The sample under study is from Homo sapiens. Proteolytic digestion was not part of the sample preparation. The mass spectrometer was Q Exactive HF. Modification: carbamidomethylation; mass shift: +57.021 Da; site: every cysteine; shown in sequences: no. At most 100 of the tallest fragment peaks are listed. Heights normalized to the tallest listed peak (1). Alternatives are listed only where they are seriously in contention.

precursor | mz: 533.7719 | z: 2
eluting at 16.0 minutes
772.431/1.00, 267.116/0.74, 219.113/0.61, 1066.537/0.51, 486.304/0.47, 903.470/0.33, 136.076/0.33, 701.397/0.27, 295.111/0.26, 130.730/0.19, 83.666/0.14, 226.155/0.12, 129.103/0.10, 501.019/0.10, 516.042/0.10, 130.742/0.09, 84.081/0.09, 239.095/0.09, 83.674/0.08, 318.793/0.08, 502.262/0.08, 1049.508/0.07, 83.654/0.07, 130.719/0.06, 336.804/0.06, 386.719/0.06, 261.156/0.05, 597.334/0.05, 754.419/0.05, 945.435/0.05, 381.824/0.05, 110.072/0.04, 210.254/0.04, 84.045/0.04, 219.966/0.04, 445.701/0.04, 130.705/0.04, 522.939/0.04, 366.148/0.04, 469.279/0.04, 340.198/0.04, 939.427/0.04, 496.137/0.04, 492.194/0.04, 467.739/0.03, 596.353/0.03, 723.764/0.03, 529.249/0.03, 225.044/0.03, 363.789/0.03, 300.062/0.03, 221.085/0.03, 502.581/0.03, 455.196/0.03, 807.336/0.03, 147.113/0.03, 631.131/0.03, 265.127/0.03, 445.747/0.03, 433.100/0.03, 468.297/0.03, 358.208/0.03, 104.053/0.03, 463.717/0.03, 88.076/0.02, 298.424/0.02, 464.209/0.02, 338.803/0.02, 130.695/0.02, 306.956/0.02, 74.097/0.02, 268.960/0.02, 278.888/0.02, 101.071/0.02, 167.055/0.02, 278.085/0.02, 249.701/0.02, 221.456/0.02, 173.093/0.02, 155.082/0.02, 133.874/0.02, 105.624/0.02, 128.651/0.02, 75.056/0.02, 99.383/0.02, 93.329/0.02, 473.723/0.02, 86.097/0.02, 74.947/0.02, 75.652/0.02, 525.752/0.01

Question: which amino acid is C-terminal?
It is lysine (K).

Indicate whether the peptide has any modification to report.
None to report.

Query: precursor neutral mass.
Applying (m/z − 1.00728) × 2 yields 1065.529 Da.

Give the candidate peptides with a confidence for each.
YMASQPKNK [99%]

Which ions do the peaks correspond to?
Q-NH3 immonium 84.045 | K-NH3 immonium 84.081 | Q immonium 101.071 | M immonium 104.053 | y1-H2O 129.103 | Y immonium 136.076 | y1 147.113 | PK internal 226.155 | y2 261.156 | a2 267.116 | b2 295.111 | PKN internal 340.198 | b3 366.148 | y7^2 386.719 | y4-NH3 469.279 | y4 486.304 | y5-NH3 597.334 | y6 701.397 | y7-H2O 754.419 | y7 772.431 | y8 903.470 | prec 1066.537

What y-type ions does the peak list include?
y1, y2, y4, y6, y7 and y8.

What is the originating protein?
Cytochrome c oxidase subunit 7A2-like, mitochondrial (COX7A2L, O14548), residues 106 to 114.

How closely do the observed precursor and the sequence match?
A theoretical m/z of 533.7711 puts the error at +1.4 ppm.

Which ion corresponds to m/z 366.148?
The ion b3 accounts for m/z 366.148: the first 3 residues (YMA), charge 1+.